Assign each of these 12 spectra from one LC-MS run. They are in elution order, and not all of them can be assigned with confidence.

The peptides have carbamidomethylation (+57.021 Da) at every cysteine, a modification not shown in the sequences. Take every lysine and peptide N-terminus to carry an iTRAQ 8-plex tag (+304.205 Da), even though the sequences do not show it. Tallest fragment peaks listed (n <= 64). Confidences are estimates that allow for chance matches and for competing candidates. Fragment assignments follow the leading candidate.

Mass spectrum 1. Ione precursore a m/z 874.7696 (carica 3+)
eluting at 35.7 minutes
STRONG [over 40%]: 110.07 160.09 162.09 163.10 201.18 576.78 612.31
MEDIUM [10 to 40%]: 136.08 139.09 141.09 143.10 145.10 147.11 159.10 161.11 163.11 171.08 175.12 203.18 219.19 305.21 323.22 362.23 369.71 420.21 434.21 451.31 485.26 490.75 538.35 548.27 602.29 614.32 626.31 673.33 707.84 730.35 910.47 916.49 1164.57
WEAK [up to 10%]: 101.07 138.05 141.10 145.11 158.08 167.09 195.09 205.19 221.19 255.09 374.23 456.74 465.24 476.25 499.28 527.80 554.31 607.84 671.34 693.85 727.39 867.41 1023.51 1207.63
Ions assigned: 101.07 = Imm-Q; 110.07 = Imm-H; 136.08 = Imm-Y; 305.21 = tag ion; 434.21 = b5^2; 451.31 = y1; 465.24 = b1; 490.75 = b6^2; 538.35 = y2; 548.27 = b7^2; 576.78 = b8^2; 602.29 = b2; 626.31 = b9^2; 673.33 = b3; 707.84 = b10^2; 730.35 = b4; 867.41 = b5; 916.49 = y6; 1207.63 = y8
Interpretation: CHAGHLN[Deamidated]GVYYQGGTYSK isolated at M+1 (0.90)

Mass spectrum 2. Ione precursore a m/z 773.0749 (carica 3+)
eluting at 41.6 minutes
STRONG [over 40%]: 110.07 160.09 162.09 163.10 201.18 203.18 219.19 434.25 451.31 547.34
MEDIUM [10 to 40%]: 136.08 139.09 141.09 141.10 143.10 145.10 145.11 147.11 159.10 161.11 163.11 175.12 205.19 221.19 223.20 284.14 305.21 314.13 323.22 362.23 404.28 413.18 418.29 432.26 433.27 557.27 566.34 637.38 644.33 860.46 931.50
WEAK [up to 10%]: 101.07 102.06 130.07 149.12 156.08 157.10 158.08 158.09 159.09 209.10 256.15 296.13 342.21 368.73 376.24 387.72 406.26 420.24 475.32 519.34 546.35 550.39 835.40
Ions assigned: 101.07 = Imm-Q; 102.06 = Imm-E; 110.07 = Imm-H; 159.09 = Imm-W; 296.13 = internal PTD-18; 305.21 = tag ion; 314.13 = internal PTD; 387.72 = y4^2; 406.26 = a1; 413.18 = internal PWE; 434.25 = b1; 451.31 = y1; 519.34 = a2; 547.34 = b2; 566.34 = y2; 637.38 = y3; 860.46 = b5; 931.50 = b6
Interpretation: EIPTDAPWEAQHADK isolated at M+1 (0.99)

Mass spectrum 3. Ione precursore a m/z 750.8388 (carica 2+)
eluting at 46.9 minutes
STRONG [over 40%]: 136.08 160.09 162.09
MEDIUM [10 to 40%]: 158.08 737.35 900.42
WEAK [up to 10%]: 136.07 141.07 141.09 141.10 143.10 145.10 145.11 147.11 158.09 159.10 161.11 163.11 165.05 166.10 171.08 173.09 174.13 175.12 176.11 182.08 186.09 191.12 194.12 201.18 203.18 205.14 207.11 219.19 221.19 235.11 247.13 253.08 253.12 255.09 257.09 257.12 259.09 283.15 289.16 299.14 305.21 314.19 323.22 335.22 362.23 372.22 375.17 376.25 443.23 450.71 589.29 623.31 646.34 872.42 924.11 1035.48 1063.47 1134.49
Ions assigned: 136.08 = Imm-Y; 182.08 = y1; 235.11 = y2-18; 253.12 = y2; 257.12 = internal ANA; 305.21 = tag ion; 362.23 = b1; 623.31 = b3; 737.35 = b4; 872.42 = a5; 900.42 = b5; 1035.48 = a6; 1063.47 = b6; 1134.49 = b7
Interpretation: GTCNYYANAY (0.90)
Termini: one end was not made by the enzyme

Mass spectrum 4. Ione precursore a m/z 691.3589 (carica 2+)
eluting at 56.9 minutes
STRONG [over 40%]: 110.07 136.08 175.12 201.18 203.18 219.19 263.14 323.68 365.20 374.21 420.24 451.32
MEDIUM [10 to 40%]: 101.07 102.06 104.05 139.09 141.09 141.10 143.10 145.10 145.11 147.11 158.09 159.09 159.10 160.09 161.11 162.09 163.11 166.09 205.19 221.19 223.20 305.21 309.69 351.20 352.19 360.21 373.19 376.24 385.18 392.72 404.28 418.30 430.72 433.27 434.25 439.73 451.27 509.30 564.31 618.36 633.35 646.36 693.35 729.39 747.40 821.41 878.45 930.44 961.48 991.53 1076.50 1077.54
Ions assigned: no assignments
Interpretation: unknown

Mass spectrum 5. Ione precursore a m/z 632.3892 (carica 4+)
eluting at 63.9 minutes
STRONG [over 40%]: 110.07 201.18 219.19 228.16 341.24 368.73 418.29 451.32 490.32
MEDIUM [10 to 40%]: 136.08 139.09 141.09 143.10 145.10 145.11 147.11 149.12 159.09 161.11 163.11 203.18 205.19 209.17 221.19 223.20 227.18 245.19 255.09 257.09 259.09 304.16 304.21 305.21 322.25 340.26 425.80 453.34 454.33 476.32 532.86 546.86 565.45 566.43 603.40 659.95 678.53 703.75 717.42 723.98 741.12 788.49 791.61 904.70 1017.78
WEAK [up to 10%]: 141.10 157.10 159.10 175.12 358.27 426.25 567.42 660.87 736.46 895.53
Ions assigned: 304.21 = y2^2; 305.21 = tag ion; 340.26 = internal ILL; 368.73 = y3^2; 418.29 = b1; 425.80 = b2^2; 426.25 = y4^2; 451.32 = y1; 490.32 = b3^2; 546.86 = b4^2; 603.40 = b5^2; 659.95 = b6^2; 660.87 = y8^2; 723.98 = b7^2; 736.46 = y3; 895.53 = b10^2
Interpretation: LKEILLQVEDERK isolated at M+1 (0.99)

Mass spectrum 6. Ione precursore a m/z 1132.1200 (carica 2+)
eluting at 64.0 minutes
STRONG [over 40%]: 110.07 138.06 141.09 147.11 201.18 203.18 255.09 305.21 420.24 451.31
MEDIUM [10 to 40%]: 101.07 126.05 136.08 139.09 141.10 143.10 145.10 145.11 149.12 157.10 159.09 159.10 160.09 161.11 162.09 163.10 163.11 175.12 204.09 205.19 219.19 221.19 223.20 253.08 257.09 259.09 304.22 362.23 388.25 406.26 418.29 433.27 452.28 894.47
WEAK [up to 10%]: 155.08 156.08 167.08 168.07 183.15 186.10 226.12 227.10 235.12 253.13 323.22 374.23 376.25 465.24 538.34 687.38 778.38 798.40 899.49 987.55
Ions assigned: 101.07 = Imm-Q; 175.12 = y1
Interpretation: RCPRSPPPGPACPLLQR (0.30); QESEITYLVPWCK isolated at M+2 (0.05)
The evidence is split between these peptides.

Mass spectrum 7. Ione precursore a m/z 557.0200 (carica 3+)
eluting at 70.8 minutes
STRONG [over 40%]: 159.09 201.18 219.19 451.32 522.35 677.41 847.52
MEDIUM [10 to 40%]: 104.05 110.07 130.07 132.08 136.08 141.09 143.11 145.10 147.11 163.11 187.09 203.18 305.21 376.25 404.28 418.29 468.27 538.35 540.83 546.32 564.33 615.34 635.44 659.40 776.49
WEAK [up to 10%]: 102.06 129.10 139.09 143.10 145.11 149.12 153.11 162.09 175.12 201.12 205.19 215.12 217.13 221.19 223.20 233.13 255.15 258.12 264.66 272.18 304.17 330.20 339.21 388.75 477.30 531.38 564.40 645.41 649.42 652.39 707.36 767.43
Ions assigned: 159.09 = Imm-W; 201.12 = internal SI; 258.12 = internal AW; 305.21 = tag ion; 376.25 = b1; 451.32 = y1; 477.30 = b2; 522.35 = y2; 546.32 = b3-18; 564.33 = b3; 635.44 = y3; 649.42 = a4; 659.40 = b4-18; 677.41 = b4; 776.49 = b5; 847.52 = b6
Interpretation: ATSIVAWLAK isolated at M+1 (0.90)

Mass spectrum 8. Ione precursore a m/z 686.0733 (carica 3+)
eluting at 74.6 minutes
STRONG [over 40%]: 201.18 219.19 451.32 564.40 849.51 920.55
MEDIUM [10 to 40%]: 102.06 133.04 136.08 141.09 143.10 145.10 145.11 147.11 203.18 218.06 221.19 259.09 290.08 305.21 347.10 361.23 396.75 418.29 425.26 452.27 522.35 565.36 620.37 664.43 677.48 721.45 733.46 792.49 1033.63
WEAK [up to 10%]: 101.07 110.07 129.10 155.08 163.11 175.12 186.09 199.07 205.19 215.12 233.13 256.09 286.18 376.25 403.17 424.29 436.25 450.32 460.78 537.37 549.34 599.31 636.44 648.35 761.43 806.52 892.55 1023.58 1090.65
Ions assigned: 102.06 = Imm-E; 133.04 = Imm-C(cam); 186.09 = internal GAG; 218.06 = internal GC; 290.08 = internal CE; 305.21 = tag ion; 347.10 = internal GCE; 403.17 = internal CEL; 424.29 = a1; 451.32 = y1; 537.37 = a2; 564.40 = y2; 636.44 = a3; 664.43 = b3; 677.48 = y3; 721.45 = b4; 792.49 = b5; 806.52 = y4; 849.51 = b6; 892.55 = a7; 920.55 = b7; 1023.58 = y6; 1033.63 = b8; 1090.65 = b9
Interpretation: FLVGAGAIGCELLK (0.99)
Termini: one end was not made by the enzyme

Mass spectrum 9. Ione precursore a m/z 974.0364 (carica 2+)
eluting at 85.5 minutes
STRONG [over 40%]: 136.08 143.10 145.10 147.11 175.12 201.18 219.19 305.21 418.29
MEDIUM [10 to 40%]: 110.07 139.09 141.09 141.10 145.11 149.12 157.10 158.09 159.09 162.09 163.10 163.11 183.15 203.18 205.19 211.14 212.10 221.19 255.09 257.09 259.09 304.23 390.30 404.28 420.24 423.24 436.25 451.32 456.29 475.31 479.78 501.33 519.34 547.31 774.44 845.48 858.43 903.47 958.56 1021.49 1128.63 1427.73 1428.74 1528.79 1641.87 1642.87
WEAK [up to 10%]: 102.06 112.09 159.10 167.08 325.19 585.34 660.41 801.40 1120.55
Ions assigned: 102.06 = Imm-E; 112.09 = Imm-R-17; 136.08 = Imm-Y; 158.09 = y1-17; 175.12 = y1; 325.19 = internal PNL; 390.30 = a1; 418.29 = b1; 501.33 = b2-18; 519.34 = b2; 903.47 = y7; 1427.73 = y12; 1428.74 = y12 iso1; 1528.79 = y13
Interpretation: ITPNLAEFAFSLYR isolated at M+1 (0.60)

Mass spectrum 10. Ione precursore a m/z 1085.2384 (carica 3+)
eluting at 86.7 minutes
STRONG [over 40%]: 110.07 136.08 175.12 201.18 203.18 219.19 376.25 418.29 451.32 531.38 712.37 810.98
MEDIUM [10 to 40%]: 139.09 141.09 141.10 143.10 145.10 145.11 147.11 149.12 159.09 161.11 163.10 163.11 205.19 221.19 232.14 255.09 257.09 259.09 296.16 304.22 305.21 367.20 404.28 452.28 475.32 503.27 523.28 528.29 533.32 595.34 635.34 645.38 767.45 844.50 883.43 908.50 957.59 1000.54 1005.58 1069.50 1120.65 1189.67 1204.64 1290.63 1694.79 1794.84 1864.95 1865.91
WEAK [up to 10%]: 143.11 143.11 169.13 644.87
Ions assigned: 136.08 = Imm-Y; 175.12 = y1; 232.14 = y2; 305.21 = tag ion; 418.29 = b1; 528.29 = y5; 531.38 = b2; 712.37 = y7; 844.50 = b5; 883.43 = y9; 957.59 = b6; 1069.50 = y11; 1120.65 = b7; 1189.67 = b8-18
Interpretation: LIPDTLYSVNLVALYSDGEGNPSPAQGR isolated at M+3 (0.90)

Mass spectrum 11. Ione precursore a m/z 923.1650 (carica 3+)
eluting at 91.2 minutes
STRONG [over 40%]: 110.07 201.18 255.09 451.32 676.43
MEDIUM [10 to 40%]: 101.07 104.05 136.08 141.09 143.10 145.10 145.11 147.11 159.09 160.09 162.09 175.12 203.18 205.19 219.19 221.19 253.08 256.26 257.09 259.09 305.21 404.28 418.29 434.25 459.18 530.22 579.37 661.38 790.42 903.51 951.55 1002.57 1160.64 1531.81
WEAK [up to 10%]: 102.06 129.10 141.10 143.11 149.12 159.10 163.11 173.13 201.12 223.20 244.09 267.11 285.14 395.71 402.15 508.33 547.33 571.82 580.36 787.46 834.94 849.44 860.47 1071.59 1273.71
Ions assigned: 101.07 = Imm-Q; 102.06 = Imm-E; 110.07 = Imm-H; 305.21 = tag ion; 434.25 = b1; 451.32 = y1; 547.33 = b2; 579.37 = y2; 661.38 = b3; 676.43 = y3; 787.46 = y4-17; 790.42 = b4; 834.94 = b12^2; 903.51 = b5; 951.55 = y5; 1002.57 = b6; 1071.59 = b7-18; 1160.64 = b8; 1273.71 = b9; 1531.81 = b11
Interpretation: ELNELVSAIEEHFFQPQK isolated at M+1 (0.99)

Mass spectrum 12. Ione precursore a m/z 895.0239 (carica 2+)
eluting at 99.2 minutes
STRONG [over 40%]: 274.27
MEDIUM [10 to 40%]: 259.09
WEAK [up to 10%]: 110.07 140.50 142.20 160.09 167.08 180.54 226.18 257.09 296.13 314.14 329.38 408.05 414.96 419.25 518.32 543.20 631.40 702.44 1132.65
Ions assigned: 419.25 = b1; 518.32 = b2; 631.40 = b3; 702.44 = b4; 1132.65 = b8
Interpretation: NVLAPYAVPSELVL (0.85)
Termini: one end was not made by the enzyme

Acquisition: The origin of the sample is Homo sapiens. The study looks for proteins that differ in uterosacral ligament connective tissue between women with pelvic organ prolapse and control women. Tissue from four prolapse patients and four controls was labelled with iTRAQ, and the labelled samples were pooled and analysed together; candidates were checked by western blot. Tissue ground in liquid nitrogen, extracted in SDS/DTT/Tris buffer at 95 °C with sonication, tryptic digestion, iTRAQ labelling, LC-MS/MS on a Q Exactive. Sample conditions: material: uterosacral ligament connective tissue. The protease here was trypsin. The mass spectrometer used for acquisition was Q Exactive.